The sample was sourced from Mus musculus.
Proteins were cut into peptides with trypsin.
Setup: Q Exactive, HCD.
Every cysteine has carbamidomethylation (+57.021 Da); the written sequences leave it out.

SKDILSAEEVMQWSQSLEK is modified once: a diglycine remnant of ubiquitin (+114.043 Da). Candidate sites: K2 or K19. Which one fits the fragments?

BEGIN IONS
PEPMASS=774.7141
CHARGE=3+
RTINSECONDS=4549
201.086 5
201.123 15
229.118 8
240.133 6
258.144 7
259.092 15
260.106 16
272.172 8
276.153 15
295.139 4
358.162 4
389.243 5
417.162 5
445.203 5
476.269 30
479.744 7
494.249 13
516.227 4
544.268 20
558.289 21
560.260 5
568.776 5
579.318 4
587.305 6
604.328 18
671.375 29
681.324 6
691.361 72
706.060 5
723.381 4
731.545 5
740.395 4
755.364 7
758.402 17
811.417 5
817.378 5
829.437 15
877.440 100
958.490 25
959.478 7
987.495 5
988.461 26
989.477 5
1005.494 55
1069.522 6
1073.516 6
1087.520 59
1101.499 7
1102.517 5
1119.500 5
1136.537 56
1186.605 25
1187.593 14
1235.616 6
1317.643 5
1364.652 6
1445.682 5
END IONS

With the modification on K2 there is a fit to y6+ at 691.361, y7+ at 877.440 and b9+ at 1087.520; with it on K19 there is not. Assigned site K2: SK(+114.04)DILSAEEVMQWSQSLEK.

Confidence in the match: near certain, 99%
Peak labels: 877.440: y7+; 691.361: y6+; 1087.520: b9+; 1136.537: y9+; 1005.494: y8+; 476.269: y4+; 671.375: b5+; 988.461: y8-NH3+; 958.490: b8+; 1186.605: b10+; 558.289: b4+; 544.268: b9++; 604.328: y5+; 758.402: b6+; 260.106: MQ internal; 829.437: b7+; 259.092: EE internal; 276.153: y2+; 201.123: LS internal; 494.249: y8-H2O++; 229.118: DI internal; 258.144: y2-H2O+; 479.744: b8++; 1069.522: b9-H2O+; 1235.616: y10+; 1364.652: y11+; 587.305: y5-NH3+; 1445.682: b12+; 417.162: SAEE internal; 389.243: y3+; 987.495: y8-H2O+; 1119.500: y9-NH3+; 811.417: b7-H2O+; 568.776: y9++; 201.086: AE internal; 560.260: y9-NH3++; 1317.643: b11+; 445.203: b3+; 817.378: y14-H2O++; 740.395: b6-H2O+; 358.162: EEV internal